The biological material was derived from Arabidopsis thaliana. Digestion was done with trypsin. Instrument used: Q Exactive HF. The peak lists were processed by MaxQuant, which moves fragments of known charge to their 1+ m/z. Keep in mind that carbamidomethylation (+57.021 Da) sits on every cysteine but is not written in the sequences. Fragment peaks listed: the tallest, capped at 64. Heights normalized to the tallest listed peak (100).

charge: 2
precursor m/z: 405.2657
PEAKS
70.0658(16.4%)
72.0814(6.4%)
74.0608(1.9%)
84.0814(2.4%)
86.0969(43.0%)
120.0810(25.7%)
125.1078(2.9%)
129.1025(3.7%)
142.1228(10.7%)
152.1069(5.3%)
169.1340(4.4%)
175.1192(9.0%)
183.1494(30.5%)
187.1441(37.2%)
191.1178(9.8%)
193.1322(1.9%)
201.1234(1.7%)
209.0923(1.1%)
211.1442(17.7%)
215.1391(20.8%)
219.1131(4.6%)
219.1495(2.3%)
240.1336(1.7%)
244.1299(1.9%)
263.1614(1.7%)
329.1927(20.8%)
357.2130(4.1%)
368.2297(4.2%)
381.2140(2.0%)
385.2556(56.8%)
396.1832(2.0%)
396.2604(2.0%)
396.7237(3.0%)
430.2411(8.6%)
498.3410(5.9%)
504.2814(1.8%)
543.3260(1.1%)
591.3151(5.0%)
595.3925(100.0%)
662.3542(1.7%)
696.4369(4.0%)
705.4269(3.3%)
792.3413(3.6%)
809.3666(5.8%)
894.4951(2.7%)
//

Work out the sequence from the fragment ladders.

The precursor sits at m/z 405.2657 with charge 2+, so the neutral mass is 808.517 Da.

y-ion ladder, read starting at the C-terminus, from H2O plus a proton (19.018):
y1 175.1192: +156.1014 = R
y3 385.2556: +210.1364 = maybe L/I + P; order not shown
y4 498.3410: +113.0854 = L/I
y5 595.3925: +97.0515 = P
y6 696.4369: +101.0444 = T
Step from the last y ion to MH+: 113.09 = L/I

Result: LTPL<gap 210.1364>R, incomplete where a mass is shown. L stands for leucine or isoleucine, which have the same mass.

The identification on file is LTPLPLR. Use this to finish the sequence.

PL accounts for the 210.1364 gap (calc. 210.137).
Whole peptide: calculated 808.517 Da, measured 808.517.

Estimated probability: 0.99
Matched peaks:
| m/z | ion |
|---|---|
| 595.3925 | y5 |
| 385.2556 | y3 |
| 86.0969 | L/I immonium |
| 187.1441 | a2 |
| 183.1494 | int. PL-CO |
| 215.1391 | b2 |
| 211.1442 | int. PL |
| 70.0658 | P immonium |
| 175.1192 | y1 |
| 498.3410 | y4 |
| 368.2297 | y3-NH3 |
| 696.4369 | y6 |
| 396.2604 | p-H2O++ |
| 74.0608 | T immonium |